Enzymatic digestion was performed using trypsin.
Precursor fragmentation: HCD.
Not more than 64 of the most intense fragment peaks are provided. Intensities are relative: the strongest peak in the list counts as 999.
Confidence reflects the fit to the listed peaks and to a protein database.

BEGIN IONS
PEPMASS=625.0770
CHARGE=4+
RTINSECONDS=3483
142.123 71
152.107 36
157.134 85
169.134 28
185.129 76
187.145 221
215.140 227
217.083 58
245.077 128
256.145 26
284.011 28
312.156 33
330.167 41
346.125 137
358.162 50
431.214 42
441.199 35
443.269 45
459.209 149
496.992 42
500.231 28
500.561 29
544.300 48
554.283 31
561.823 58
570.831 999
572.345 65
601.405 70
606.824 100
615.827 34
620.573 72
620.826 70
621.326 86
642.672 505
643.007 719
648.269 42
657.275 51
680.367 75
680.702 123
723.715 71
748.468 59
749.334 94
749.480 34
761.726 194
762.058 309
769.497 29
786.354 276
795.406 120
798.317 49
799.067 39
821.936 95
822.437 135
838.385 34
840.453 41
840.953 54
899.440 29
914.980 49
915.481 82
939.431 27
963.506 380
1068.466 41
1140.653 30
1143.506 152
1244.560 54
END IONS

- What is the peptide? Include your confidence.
  LTDEIPWGSSRDPGTHFSLILR
Estimated confidence: 99%
Runners-up: none found

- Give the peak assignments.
  601.405 [y5] | 748.468 [y6] | 443.269 [y7++] | 1140.653 [y10] | 570.831 [y10++] | 821.936 [y15++] | 914.980 [y16++] | 963.506 [y17++] | 642.672 [y17+++] | 680.367 [y18+++] | 761.726 [y20+++] | 795.406 [y21+++] | 215.140 [b2] | 330.167 [b3] | 459.209 [b4] | 561.823 [y10-H2O++] | 312.156 [b3-H2O] | 441.199 [b4-H2O] | 554.283 [b5-H2O] | 187.145 [a2] | 431.214 [a4] | 620.573 [precursor-H2O++++] | 620.826 [precursor-NH3++++] | 217.083 [internal TD] | 245.077 [internal DE] | 346.125 [internal TDE] | 358.162 [internal DEI] | 643.007 [y17+++ isotope] | 680.702 [y18+++ isotope] | 762.058 [y20+++ isotope] | 822.437 [y15++ isotope] | 915.481 [y16++ isotope]

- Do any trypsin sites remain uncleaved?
  Yes, 1: after R11.